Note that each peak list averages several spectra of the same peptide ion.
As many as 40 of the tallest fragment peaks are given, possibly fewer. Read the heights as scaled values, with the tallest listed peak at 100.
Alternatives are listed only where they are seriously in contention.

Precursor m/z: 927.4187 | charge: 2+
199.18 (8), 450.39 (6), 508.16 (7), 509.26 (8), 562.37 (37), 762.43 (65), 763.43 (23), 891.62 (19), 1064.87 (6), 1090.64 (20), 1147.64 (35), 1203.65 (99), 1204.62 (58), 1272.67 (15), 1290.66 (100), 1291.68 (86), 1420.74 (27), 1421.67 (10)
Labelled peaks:
762.43,y(7)+
891.62,y(8)+ +E
1203.65,y(12)+
1290.66,y(13)+ +S
1272.67,y(13)-H2O+
763.43,y(7)+ isotope
1204.62,y(12)+ isotope
1291.68,y(13)+ isotope
Match: AAYEESGGTPESNPFAAR (0.60)

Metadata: This sample is of Zea mays origin. Fragmentation type: HCD. Fragment m/z values are accurate only to about 0.5.